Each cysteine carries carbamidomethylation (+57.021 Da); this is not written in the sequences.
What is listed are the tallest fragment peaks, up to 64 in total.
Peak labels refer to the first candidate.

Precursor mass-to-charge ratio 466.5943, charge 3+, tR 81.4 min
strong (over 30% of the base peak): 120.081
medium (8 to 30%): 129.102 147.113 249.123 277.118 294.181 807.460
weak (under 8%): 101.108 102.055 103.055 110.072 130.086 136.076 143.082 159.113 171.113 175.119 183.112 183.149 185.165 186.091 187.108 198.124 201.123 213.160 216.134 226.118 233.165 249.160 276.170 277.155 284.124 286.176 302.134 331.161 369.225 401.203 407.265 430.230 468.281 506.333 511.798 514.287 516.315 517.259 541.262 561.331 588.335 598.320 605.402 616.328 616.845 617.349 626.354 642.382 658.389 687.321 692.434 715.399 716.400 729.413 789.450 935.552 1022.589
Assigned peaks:
  101.11 Imm-K
  102.06 Imm-E
  120.08 Imm-F
  129.10 y1-H2O
  130.09 y1-NH3
  147.11 y1
  159.11 int(VS-CO)
  185.17 int(VL-CO)
  187.11 int(VS)
  198.12 int(SK-H2O)
  213.16 int(VL)
  216.13 int(SK)
  249.12 a2
  276.17 y2-H2O
  277.12 b2
  277.16 y2-NH3
  284.12 int(DSV-H2O)
  286.18 int(SVV)
  294.18 y2
  302.13 int(DSV)
  331.16 int(SKD)
  401.20 int(DSVV)
  407.27 y3
  430.23 int(VSKD)
  468.28 y8^2+
  506.33 y4
  511.80 y9^2+
  561.33 y10^2+
  605.40 y5
  616.85 y11-H2O^2+
  617.35 y11-H2O^2+ 13C
  692.43 y6
  789.45 y7-H2O
  807.46 y7
  935.55 y8
  1022.59 y9
Best match: FEVSKDSVVLFK
Conf.: near certain
Modified residues: none
Explained intensity: 82%
Backbone bonds with an ion: 10 of 11
Measured neutral mass: 1396.761 Da
Order not shown by the fragments: F1-E2

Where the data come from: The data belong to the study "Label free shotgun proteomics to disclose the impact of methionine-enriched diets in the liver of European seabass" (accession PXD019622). The sample under study is from Dicentrarchus labrax. Cleaved with trypsin. Acquisition instrument: Q Exactive.